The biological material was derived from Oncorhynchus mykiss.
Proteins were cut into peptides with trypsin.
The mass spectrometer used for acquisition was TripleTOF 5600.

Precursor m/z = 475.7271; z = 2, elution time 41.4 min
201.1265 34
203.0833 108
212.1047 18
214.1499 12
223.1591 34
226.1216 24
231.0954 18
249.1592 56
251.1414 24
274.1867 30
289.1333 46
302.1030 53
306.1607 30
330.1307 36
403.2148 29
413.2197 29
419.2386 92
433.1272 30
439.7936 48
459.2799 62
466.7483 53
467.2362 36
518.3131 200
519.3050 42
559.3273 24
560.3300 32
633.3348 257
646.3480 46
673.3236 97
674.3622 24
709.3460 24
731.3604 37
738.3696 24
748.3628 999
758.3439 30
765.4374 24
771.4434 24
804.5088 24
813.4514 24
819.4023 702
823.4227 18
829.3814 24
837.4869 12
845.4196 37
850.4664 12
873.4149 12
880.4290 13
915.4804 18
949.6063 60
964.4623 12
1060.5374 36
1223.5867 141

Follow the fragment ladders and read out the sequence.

The precursor at m/z 475.7271, charge 2+, has a neutral mass of 949.440 Da.

Starting from water plus a proton (19.018), the y series reads from the C-terminus:
y2 306.1607: +287.1429 = a gap that may be M + R, or T + W (this step gives no order)
y3 419.2386: +113.0779 = L/I
y4 518.3131: +99.0745 = V
y5 633.3348: +115.0217 = D
y6 748.3628: +115.0280 = D
y7 819.4023: +71.0395 = A
Gap from the last y ion to MH+: 131.04 = M

Combined: MADDVL{287.1429}. These steps give only the mass of each gap. L is written for L/I.

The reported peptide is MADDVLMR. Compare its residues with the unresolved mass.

The gap of 287.1429 is MR, calculated 287.142.
The whole peptide comes to 949.436 Da, against 949.440 measured.

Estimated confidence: almost certain
Peak labels:
ion	m/z
b2	203.0833
y4-NH3 2+	251.1414
y2-NH3	289.1333
y2	306.1607
DDV internal	330.1307
y3	419.2386
y4	518.3131
y5	633.3348
y6	748.3628
y7	819.4023